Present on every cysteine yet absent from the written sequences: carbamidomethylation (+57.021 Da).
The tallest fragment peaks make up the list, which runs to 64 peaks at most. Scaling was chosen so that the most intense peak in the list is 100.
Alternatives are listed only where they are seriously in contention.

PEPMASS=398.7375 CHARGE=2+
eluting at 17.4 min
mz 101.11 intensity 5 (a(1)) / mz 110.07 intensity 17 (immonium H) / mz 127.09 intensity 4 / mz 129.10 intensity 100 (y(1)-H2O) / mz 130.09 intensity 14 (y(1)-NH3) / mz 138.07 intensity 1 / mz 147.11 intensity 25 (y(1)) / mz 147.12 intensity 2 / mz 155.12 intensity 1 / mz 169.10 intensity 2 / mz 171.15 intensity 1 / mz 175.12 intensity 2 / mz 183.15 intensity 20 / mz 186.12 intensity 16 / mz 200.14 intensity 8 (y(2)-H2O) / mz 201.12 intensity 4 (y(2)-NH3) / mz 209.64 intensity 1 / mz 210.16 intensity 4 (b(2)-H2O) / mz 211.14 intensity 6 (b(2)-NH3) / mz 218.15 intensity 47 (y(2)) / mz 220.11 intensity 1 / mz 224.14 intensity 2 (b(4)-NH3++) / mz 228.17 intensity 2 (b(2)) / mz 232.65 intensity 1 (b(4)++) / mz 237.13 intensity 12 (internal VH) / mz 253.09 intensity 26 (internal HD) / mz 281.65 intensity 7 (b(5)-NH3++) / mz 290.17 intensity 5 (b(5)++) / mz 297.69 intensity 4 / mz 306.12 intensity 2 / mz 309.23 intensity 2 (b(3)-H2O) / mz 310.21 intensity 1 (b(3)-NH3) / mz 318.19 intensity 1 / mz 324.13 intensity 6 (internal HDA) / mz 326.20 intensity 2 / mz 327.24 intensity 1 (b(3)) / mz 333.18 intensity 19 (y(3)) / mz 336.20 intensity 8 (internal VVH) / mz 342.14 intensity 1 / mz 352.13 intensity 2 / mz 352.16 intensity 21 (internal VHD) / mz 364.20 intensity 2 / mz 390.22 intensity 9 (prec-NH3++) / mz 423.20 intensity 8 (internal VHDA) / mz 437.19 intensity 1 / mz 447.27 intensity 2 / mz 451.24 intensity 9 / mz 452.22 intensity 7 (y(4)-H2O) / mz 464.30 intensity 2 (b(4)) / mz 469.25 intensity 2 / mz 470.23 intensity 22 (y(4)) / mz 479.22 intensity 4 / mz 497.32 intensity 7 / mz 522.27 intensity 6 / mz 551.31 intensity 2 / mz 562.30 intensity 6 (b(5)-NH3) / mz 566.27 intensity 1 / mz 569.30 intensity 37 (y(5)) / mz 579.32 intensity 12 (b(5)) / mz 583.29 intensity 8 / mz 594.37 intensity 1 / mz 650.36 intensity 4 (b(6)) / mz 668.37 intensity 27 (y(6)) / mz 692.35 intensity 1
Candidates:
1. KVVHDAK | 99%
Elemental formula: C35H61N11O10
Explained intensity: 81%
Cleavages seen: 6 of 6
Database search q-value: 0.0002
Protein: NmrA-like family domain-containing protein 1 (NMRAL1, Q9HBL8)
Position in protein: 234-240
Taxon: Homo sapiens
Measured neutral mass: 795.460 Da
Residues the ladder does not order: none

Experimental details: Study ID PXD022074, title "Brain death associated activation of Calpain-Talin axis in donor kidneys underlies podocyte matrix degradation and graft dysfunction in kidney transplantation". In terms of species, the sample is from Homo sapiens. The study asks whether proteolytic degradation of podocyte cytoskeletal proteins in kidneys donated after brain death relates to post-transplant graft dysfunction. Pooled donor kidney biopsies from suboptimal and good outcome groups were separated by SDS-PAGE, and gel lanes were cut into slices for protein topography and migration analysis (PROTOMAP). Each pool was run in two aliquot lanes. Experimental condition: run type: fraction series; material: kidney cortex biopsy, pooled; fraction: gel slice 17. Digestion of the proteins employed trypsin. Recorded on Q Exactive HF.